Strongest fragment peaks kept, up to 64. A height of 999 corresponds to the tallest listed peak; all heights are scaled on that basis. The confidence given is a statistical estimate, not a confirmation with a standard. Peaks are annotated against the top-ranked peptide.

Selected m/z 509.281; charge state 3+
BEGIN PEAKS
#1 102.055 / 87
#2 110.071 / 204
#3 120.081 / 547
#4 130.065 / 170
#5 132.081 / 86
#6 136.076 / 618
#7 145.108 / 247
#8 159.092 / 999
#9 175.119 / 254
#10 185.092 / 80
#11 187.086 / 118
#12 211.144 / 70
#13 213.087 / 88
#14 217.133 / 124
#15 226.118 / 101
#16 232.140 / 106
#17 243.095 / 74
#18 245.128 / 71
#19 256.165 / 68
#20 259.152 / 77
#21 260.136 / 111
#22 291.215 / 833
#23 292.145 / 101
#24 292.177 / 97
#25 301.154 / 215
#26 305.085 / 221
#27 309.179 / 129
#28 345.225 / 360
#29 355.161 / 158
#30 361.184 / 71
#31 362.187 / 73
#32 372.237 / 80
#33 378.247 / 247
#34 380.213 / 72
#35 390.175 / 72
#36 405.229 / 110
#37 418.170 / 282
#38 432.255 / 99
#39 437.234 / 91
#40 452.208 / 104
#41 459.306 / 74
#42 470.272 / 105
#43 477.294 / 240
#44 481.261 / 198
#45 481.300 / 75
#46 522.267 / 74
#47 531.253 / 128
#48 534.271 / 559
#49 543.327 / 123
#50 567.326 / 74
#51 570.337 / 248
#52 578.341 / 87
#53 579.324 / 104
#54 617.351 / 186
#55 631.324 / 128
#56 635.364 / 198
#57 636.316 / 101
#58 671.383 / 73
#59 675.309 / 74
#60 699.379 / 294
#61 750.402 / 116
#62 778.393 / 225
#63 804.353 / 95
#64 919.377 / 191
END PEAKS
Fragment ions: 291.215 [y1 +K[iTRAQ4plex]], 477.294 [y2 +W], 578.341 [y3 +T], 635.364 [y4 +G], 292.145 [b1 +[iTRAQ4plex]-M[Oxidation]], 405.229 [b2 +I], 534.271 [b3 +E], 631.324 [b4 +P], 778.393 [b5 +F], 617.351 [y4-H2O], 309.179 [y4-H2O²⁺], 470.272 [b3-CH4SO], 567.326 [b4-CH4SO], 750.402 [a5], 102.055 [imm. E], 120.081 [imm. F], 159.092 [imm. W], 145.108 [cleaved tag]
Suggested sequence: [iTRAQ4plex]-M[Oxidation]IEPFLGTWK[iTRAQ4plex], 99%
Monoisotopic mass: 1524.8254 Da | Share of listed intensity explained: 43% | Precursor neutral mass: 1524.821 Da

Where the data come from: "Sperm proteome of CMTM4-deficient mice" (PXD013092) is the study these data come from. Sample from Mus musculus. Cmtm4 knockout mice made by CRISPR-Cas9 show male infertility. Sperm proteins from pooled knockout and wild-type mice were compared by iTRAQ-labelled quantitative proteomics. Digest: trypsin. The peptides were measured on Q Exactive.